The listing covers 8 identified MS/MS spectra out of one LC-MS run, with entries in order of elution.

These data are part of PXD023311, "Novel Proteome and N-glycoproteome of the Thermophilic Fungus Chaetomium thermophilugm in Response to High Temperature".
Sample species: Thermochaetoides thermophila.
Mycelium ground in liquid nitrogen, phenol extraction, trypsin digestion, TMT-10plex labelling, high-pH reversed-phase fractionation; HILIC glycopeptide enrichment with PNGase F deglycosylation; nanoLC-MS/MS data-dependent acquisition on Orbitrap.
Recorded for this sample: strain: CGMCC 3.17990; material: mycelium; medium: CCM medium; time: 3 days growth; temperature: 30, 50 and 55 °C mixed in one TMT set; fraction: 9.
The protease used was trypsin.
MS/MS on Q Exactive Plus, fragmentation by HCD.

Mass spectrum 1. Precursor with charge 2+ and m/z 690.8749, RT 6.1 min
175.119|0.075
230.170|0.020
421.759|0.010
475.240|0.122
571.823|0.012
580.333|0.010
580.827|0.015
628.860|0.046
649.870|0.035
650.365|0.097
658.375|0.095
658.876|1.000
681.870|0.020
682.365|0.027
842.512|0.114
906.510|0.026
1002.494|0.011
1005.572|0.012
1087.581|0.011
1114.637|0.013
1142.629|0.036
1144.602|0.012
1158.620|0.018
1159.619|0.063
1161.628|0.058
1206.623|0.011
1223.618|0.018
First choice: [TMT6plex]-M[Oxidation]K[TMT6plex]GDYHR
How sure: 90%
Modifications: a TMT 6/10/11-plex tag on the N-terminus, oxidation on M1 and a TMT 6/10/11-plex tag on K2 | Chemical formula: C54[13C]8H99N15[15N]2O16S | Observed mass: 1379.735 Da
What each peak is: 175.12 [y1]; 230.17 [cleaved tag]; 475.24 [y3]; 658.88 [parent-CH4SO++]; 681.87 [parent-H2O++]; 682.37 [parent-NH3++]; 842.51 [b4-CH4SO]; 906.51 [b4]; 1005.57 [b5-CH4SO]; 1142.63 [b6-CH4SO]; 1206.62 [b6]

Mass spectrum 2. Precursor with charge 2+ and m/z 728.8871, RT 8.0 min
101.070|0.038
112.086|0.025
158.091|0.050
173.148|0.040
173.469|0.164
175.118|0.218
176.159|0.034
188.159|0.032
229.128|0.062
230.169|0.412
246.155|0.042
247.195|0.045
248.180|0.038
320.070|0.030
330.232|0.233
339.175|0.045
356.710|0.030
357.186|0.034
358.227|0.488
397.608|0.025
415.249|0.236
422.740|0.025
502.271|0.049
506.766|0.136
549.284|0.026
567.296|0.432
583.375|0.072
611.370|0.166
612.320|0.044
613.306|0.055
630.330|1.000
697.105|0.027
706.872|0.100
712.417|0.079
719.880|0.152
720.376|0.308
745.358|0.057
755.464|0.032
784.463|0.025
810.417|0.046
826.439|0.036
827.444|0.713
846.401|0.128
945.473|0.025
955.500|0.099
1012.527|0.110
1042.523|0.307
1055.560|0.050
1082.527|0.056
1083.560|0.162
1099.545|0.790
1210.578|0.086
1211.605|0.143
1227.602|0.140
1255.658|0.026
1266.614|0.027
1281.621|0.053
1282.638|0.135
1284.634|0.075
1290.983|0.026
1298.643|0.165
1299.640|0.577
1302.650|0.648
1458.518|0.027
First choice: [TMT6plex]-QGPVTDQGAQAR
How sure: 99%
Modifications: a TMT 6/10/11-plex tag on the N-terminus | Chemical formula: C57[13C]4H102N19[15N]O21 | Observed mass: 1455.760 Da
What each peak is: 101.07 [imm. Q]; 112.09 [imm. R-NH3]; 158.09 [y1-NH3]; 175.12 [y1]; 229.13 [y2-NH3]; 230.17 [cleaved tag]; 246.16 [y2]; 330.23 [a1]; 357.19 [y3-NH3]; 358.23 [b1]; 415.25 [b2]; 502.27 [y5]; 583.38 [a4]; 611.37 [b4]; 613.31 [y6-NH3]; 630.33 [y6]; 712.42 [b5]; 719.88 [parent-H2O++]; 720.38 [parent-NH3++]; 745.36 [y7]; 810.42 [b6-NH3]; 827.44 [b6]; 846.40 [y8]; 945.47 [y9]; 955.50 [b7]; 1012.53 [b8]; 1042.52 [y10]; 1055.56 [a9]; 1082.53 [y11-NH3]; 1083.56 [b9]; 1099.55 [y11]

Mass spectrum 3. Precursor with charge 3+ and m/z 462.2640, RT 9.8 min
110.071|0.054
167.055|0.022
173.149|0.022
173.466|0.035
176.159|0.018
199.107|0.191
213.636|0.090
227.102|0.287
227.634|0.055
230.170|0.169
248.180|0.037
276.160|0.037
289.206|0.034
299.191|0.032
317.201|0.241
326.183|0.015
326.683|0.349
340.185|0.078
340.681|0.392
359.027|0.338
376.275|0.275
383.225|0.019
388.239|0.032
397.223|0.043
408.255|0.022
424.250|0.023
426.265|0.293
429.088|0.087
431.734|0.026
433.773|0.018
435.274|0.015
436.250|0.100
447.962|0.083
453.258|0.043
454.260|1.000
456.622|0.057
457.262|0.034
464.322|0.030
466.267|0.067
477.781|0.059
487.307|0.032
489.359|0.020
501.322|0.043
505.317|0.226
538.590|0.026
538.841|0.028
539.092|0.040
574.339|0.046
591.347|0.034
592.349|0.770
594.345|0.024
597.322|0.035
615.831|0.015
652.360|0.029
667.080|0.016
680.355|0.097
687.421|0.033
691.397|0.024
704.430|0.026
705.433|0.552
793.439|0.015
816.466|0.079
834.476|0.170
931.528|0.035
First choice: [TMT6plex]-SHPELSEK[TMT6plex]
How sure: 99%
Modifications: a TMT 6/10/11-plex tag on the N-terminus and a TMT 6/10/11-plex tag on K8 | Chemical formula: C55[13C]8H103N13[15N]2O19 | Observed mass: 1383.770 Da
What each peak is: 110.07 [imm. H]; 199.11 [internal PE-CO]; 227.10 [internal PE]; 227.63 [b2++]; 230.17 [cleaved tag]; 276.16 [b3++]; 289.21 [a1]; 317.20 [b1]; 340.19 [internal PEL]; 340.68 [b4++]; 376.28 [y1]; 397.22 [b5++]; 426.27 [a2]; 431.73 [b6-H2O++]; 436.25 [b2-H2O]; 454.26 [b2]; 457.26 [y6-H2O++]; 466.27 [y6++]; 487.31 [y2-H2O]; 505.32 [y2]; 574.34 [y3-H2O]; 592.35 [y3]; 652.36 [a4]; 680.36 [b4]; 687.42 [y4-H2O]; 705.43 [y4]; 793.44 [b5]; 816.47 [y5-H2O]; 834.48 [y5]; 931.53 [y6]

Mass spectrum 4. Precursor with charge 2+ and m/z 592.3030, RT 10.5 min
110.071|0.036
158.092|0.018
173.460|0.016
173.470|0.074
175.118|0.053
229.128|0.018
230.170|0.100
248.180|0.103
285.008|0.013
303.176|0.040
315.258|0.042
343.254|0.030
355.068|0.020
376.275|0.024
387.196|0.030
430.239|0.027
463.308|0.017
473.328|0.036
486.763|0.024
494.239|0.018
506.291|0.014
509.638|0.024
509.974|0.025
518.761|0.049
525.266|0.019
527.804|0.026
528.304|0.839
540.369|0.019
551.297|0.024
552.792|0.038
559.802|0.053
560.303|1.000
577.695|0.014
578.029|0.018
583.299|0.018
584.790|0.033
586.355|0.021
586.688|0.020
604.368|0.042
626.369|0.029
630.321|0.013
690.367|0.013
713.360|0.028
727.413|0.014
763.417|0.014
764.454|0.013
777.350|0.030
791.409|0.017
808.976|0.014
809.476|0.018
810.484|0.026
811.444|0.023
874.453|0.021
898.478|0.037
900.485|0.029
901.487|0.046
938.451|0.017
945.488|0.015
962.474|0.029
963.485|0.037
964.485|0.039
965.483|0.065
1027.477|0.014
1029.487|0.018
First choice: [TMT6plex]-LM[Oxidation]AETM[Oxidation]AR
How sure: 90%
Modifications: a TMT 6/10/11-plex tag on the N-terminus, oxidation on M2 and oxidation on M6 | Chemical formula: C45[13C]4H87N12[15N]O16S2 | Observed mass: 1182.591 Da
What each peak is: 158.09 [y1-NH3]; 175.12 [y1]; 229.13 [y2-NH3]; 230.17 [cleaved tag]; 315.26 [a1]; 343.25 [b1]; 430.24 [y4-CH4SO]; 494.24 [y4]; 560.30 [parent-CH4SO++]; 583.30 [parent-H2O++]; 626.37 [b4-CH4SO]; 630.32 [y6-CH4SO]; 690.37 [b4]; 727.41 [b5-CH4SO]; 763.42 [a5]; 777.35 [y7-CH4SO]; 791.41 [b5]; 874.45 [b6-CH4SO]; 938.45 [b6]; 945.49 [b7-CH4SO]

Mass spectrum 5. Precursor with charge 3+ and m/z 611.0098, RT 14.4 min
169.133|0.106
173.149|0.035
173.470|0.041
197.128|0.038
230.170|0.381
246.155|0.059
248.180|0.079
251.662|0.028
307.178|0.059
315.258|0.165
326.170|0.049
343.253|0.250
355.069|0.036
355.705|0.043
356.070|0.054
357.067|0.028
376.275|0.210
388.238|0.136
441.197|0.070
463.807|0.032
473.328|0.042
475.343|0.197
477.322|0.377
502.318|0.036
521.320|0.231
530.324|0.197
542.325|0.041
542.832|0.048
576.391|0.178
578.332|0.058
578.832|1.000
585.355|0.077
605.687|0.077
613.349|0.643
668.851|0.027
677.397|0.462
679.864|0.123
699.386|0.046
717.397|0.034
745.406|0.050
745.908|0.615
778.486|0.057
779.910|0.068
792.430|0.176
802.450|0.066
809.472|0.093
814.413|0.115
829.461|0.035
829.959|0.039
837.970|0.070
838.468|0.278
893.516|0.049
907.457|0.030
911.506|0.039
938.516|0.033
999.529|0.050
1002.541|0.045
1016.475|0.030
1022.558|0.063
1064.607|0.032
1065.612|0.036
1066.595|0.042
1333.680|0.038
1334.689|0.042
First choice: [TMT6plex]-SAPQPVEDTTVTK[TMT6plex]
How sure: 99%
Modifications: a TMT 6/10/11-plex tag on the N-terminus and a TMT 6/10/11-plex tag on K13 | Chemical formula: C74[13C]8H137N17[15N]2O27 | Observed mass: 1830.008 Da
What each peak is: 230.17 [cleaved tag]; 326.17 [internal PVE]; 376.28 [y1]; 388.24 [b2]; 441.20 [internal PVED]; 477.32 [y2]; 576.39 [y3]; 585.36 [a4]; 613.35 [b4]; 778.49 [y5]; 809.47 [b6]; 893.52 [y6]; 938.52 [b7]; 1022.56 [y7]

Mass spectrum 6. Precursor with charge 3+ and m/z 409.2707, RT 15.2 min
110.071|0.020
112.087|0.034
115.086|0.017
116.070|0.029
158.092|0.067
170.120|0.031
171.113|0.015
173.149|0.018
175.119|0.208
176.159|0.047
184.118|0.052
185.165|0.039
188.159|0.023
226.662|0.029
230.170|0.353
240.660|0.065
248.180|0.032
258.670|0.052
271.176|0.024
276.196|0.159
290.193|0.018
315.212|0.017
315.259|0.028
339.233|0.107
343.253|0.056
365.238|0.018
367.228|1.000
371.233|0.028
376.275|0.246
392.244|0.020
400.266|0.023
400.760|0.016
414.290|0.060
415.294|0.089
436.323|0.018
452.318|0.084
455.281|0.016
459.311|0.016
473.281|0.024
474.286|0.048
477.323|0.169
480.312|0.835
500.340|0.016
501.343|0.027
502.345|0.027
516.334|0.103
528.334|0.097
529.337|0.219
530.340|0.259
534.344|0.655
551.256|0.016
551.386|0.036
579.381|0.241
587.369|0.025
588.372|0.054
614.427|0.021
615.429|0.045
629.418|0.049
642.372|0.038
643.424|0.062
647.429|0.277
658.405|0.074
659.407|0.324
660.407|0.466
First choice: [TMT6plex]-HLVLGTK[TMT6plex]
How sure: 99%
Modifications: a TMT 6/10/11-plex tag on the N-terminus and a TMT 6/10/11-plex tag on K7 | Chemical formula: C51[13C]8H102N12[15N]2O13 | Observed mass: 1224.790 Da
What each peak is: 110.07 [imm. H]; 171.11 [internal LG]; 184.12 [b1++]; 230.17 [cleaved tag]; 240.66 [b2++]; 258.67 [y3-H2O++]; 290.19 [b3++]; 315.21 [y4-H2O++]; 339.23 [a1]; 365.24 [y5-NH3++]; 367.23 [b1]; 376.28 [y1]; 452.32 [a2]; 459.31 [y2-H2O]; 477.32 [y2]; 480.31 [b2]; 516.33 [y3-H2O]; 534.34 [y3]; 551.39 [a3]; 579.38 [b3]; 629.42 [y4-H2O]; 647.43 [y4]

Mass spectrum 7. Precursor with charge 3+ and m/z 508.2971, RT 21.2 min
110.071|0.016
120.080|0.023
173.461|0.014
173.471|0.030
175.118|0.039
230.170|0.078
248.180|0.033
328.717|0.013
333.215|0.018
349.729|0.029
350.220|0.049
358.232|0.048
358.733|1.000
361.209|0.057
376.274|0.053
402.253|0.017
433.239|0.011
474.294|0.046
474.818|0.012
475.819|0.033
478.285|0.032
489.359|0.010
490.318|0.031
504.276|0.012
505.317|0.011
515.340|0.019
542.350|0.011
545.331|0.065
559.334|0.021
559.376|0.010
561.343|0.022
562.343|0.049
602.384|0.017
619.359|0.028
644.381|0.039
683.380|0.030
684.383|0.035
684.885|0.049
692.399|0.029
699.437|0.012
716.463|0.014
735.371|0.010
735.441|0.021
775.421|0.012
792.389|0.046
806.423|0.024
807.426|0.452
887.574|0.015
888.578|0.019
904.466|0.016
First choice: [TMT6plex]-MLAFDPSK[TMT6plex]R
How sure: 99%
Modifications: a TMT 6/10/11-plex tag on the N-terminus and a TMT 6/10/11-plex tag on K8 | Chemical formula: C63[13C]8H117N15[15N]2O17S | Observed mass: 1521.869 Da
What each peak is: 120.08 [imm. F]; 175.12 [y1]; 230.17 [cleaved tag]; 333.22 [a1]; 349.73 [y4-H2O++]; 350.22 [y4-NH3++]; 358.73 [y4++]; 361.21 [b1]; 474.29 [b2]; 542.35 [internal PSK[TMT6plex]]; 545.33 [b3]; 602.38 [y3-NH3]; 692.40 [b4]; 699.44 [y4-NH3]; 716.46 [y4]; 807.43 [b5]

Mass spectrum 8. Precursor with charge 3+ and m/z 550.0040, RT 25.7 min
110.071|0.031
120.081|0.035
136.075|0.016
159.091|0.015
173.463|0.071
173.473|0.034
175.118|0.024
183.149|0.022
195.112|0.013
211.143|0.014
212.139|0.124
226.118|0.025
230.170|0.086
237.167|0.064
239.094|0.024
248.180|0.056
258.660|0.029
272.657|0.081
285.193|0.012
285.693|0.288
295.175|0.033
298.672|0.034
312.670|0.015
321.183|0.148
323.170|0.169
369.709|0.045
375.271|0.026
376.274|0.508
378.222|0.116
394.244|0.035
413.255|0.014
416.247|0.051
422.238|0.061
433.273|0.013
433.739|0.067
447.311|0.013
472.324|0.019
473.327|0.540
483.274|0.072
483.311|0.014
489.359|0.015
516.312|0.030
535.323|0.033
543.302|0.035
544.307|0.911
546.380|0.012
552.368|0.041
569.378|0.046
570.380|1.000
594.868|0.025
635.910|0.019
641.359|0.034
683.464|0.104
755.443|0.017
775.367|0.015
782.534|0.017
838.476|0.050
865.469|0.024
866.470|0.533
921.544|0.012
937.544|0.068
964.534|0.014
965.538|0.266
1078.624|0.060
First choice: [TMT6plex]-WQPPQVLPPK[TMT6plex]
How sure: 99%
Modifications: a TMT 6/10/11-plex tag on the N-terminus and a TMT 6/10/11-plex tag on K10 | Chemical formula: C74[13C]8H128N16[15N]2O17 | Observed mass: 1646.990 Da
What each peak is: 159.09 [imm. W]; 183.15 [internal LP-CO]; 195.11 [internal PP]; 211.14 [internal LP]; 226.12 [internal QP]; 230.17 [cleaved tag]; 237.17 [y2++]; 285.69 [y3++]; 323.17 [internal QPP]; 376.27 [y1]; 416.25 [b1]; 422.24 [internal PPQV]; 473.33 [y2]; 516.31 [a2]; 535.32 [internal PPQVL]; 544.31 [b2]; 552.37 [y3-H2O]; 570.38 [y3]; 641.36 [b3]; 683.46 [y4]; 782.53 [y5]; 838.48 [a5]; 866.47 [b5]; 937.54 [a6]; 965.54 [b6]; 1078.62 [b7]